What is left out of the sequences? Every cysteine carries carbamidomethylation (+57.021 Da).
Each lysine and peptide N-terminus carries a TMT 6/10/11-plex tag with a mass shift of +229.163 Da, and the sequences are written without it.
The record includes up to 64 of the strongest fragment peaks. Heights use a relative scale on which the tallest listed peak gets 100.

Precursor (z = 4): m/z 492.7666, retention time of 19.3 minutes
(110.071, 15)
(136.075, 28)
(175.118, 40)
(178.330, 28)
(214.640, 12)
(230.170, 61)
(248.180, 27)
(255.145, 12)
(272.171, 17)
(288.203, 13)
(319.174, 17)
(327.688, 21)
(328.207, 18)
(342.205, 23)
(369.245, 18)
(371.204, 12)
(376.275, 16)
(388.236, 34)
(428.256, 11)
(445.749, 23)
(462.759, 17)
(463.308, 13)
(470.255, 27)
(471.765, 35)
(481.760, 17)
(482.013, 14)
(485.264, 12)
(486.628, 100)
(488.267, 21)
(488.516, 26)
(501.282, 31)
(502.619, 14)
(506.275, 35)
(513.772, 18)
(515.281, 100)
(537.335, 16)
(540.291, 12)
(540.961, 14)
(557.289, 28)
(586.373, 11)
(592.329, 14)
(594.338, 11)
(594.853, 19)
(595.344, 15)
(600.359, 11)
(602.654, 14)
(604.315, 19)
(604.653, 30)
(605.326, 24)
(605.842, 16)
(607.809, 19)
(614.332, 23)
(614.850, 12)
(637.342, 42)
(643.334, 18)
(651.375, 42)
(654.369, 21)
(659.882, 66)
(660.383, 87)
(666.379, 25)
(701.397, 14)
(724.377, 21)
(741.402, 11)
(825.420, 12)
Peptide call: RPAEATSSPTSPERPR
ID confidence: confident
Elemental formula: C79[13C]4H139N26[15N]O28; Error: -0.7 ppm; Cleavages seen: 10 of 15; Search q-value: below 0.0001; Protein match: Multiple myeloma tumor-associated protein 2 (MMTAG2, Q9BU76); Organism: Homo sapiens; Precursor neutral mass: 1967.037 Da
Peaks accounted for: y1 (175.118), y3^2+ (214.640), tag ion (230.170), y2-NH3 (255.145), y2 (272.171), y5-NH3^2+ (319.174), y5^2+ (327.688), b4^2+ (342.205), y6^2+ (371.204), b7-H2O^2+ (462.759), y8^2+ (470.255), b7^2+ (471.765), parent-H2O^4+ (488.267), parent-NH3^4+ (488.516), b8-H2O^2+ (506.275), y9^2+ (513.772), b8^2+ (515.281), b3-NH3 (537.335), y4-NH3 (540.291), y10^2+ (557.289), b10-H2O^2+ (605.326), y11^2+ (607.809), b10^2+ (614.332), y5-NH3 (637.342), y12^2+ (643.334), y5 (654.369), b4-NH3 (666.379), y6-NH3 (724.377), y6 (741.402), y7-NH3 (825.420)

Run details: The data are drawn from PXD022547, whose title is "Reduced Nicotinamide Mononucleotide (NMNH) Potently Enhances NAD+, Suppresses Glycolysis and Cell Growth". Source species: Homo sapiens. Sample conditions: material: cultured cells. enzyme=trypsin. For these measurements the instrument was Orbitrap Fusion Lumos and fragmentation was done by HCD.